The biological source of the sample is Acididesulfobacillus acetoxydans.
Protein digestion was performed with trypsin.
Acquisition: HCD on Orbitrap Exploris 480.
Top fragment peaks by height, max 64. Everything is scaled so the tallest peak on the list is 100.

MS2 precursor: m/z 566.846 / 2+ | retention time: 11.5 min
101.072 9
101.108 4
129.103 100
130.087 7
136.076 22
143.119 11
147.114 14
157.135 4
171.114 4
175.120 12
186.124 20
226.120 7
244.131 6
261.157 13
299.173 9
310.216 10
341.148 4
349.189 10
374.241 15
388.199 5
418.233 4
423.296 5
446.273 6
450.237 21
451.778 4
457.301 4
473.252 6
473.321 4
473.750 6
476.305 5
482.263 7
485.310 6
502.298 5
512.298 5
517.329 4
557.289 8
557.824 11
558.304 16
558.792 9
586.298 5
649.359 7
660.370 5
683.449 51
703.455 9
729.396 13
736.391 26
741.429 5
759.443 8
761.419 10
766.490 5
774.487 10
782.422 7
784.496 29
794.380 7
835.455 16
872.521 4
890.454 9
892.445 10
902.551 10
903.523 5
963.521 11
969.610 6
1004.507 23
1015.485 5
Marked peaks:
m/z 147.114: y1 +K
m/z 261.157: y2 +N
m/z 374.241: y3 +L
m/z 683.449: y6 +PIV
m/z 784.496: y7 +T
m/z 969.610: y9 +GK
m/z 485.310: y9^2
m/z 349.189: b3 +YGK
m/z 450.237: b4 +T
m/z 660.370: b6 +PI
m/z 759.443: b7 +V
m/z 872.521: b8 +L
m/z 129.103: y1-H2O
m/z 130.087: y1-NH3
m/z 244.131: y2-NH3
m/z 766.490: y7-H2O
m/z 476.305: y9-H2O^2
m/z 741.429: b7-H2O
m/z 310.216: PIV internal
m/z 423.296: PIVL internal
m/z 101.108: Imm-K
m/z 136.076: Imm-Y
Putative peptide: YGKTPIVLNK
Est. probability: 0.99
Modified residues: none | Calculated monoisotopic mass: 1131.6652 Da | Share of listed intensity explained: 49% | Protein match: Dipicolinic acid synthetase, A subunit (DEACI_0973, A0A8S0WQB5) | Taxon: Acididesulfobacillus acetoxydans | Measured neutral mass: 1131.677 Da | Stretches of unproven order: G2-K3, P5-I6